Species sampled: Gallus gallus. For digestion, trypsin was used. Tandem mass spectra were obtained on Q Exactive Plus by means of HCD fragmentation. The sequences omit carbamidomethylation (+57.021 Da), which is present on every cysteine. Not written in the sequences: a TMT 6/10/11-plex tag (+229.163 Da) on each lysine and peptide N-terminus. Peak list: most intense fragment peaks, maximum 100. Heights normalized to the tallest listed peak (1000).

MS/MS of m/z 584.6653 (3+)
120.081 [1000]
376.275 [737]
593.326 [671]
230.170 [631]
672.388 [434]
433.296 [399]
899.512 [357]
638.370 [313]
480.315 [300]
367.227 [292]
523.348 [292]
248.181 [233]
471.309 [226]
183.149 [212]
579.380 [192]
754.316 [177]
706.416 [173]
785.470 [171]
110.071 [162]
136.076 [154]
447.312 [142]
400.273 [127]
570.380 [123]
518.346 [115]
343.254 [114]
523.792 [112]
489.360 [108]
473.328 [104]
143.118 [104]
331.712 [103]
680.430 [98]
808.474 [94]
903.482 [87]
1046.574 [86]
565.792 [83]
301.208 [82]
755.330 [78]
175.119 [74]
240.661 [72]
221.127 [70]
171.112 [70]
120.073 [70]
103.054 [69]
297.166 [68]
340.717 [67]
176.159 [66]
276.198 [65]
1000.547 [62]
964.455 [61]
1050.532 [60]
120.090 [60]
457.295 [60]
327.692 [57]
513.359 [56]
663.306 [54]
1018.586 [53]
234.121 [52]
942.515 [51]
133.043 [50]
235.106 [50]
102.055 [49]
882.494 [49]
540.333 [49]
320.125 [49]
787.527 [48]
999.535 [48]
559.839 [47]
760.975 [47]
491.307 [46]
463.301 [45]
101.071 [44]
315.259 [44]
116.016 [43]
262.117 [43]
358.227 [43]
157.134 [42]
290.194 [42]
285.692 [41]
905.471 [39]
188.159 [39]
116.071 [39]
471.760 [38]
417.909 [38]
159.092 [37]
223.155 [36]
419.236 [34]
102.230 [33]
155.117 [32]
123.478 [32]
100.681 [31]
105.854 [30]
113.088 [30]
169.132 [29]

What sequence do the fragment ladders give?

With m/z 584.6653 and charge 3+, the precursor has a neutral mass of 1750.974 Da.

y ladder (C-terminus first), start = water + proton (19.018):
y1 376.275: +357.257 = K(+229.16)
y2 433.296: +57.021 = G
y3 593.326: +160.030 = C(+57.02)
y4 706.416: +113.090 = L/I
Last y ion to MH+: 1045.57 = residues not identified by this step

b ions read from the N-terminal end; the starting point is a proton (1.007):
b1 343.254: +342.247 = L/I with the terminal +229.16
b2 471.309: +128.055 = Q
b4 672.388: +201.079 = maybe N + S; order not shown
b5 785.470: +113.082 = L/I
b6 899.512: +114.042 = N
b7 1046.574: +147.062 = F

These singly charged ions give only part of the sequence: LQ<gap 201.079>LNFLCGK. Leu and Ile weigh the same, so both are written L.

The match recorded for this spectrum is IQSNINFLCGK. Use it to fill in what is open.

- SN: calculated 201.075, observed 201.079
Peptide mass: 1750.981 Da (calculated).

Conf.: 99%
Peak labels: y1 = 376.28 | y2 = 433.30 | y3 = 593.33 | y3++ = 297.17 | y4 = 706.42 | b1 = 343.25 | b2 = 471.31 | b4 = 672.39 | b5 = 785.47 | b6 = 899.51 | b7 = 1046.57 | b3-H2O = 540.33 | b6-NH3 = 882.49 | a1 = 315.26 | a7 = 1018.59 | immonium Q = 101.07 | immonium F = 120.08 | immonium C(cam) = 133.04 | cleaved tag = 230.17